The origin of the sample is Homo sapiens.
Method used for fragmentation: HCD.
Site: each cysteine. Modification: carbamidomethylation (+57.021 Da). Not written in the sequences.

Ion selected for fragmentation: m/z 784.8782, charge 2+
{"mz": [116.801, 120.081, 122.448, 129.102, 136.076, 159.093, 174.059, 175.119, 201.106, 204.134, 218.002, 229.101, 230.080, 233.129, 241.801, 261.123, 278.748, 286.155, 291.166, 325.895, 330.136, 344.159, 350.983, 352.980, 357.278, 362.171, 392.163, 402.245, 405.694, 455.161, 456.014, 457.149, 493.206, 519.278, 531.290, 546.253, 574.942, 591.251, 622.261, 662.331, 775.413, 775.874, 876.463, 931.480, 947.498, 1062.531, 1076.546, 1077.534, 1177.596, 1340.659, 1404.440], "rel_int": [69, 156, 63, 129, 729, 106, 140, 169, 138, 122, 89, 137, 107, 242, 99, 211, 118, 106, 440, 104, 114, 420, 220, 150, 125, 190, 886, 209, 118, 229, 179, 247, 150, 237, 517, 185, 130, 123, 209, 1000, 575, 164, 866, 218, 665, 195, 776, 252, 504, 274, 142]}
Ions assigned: 175.119 (y1) | 402.245 (y3) | 531.290 (y4) | 662.331 (y5) | 775.413 (y6) | 876.463 (y7) | 947.498 (y8) | 1076.546 (y9) | 1177.596 (y10) | 1340.659 (y11) | 229.101 (b2) | 392.163 (b3) | 493.206 (b4) | 622.261 (b5) | 286.155 (y2-NH3) | 201.106 (a2) | 775.874 (p-H2O 2+) | 233.129 (internal PY-CO) | 261.123 (internal PY) | 344.159 (internal PYT-H2O) | 362.171 (internal PYT) | 136.076 (imm Y)
Hits: {"MPYTEATIMEVQR": "99%"}
Modifications: none; Theoretical neutral mass: 1567.7375 Da; Error: +2.8 ppm; Backbone bonds with an ion: 10 of 12; Source protein: Cytochrome P450 2U1 (CYP2U1, Q7Z449); Neutral mass: 1567.742 Da; Order not fixed by the main ion series: M1-P2, V11-Q12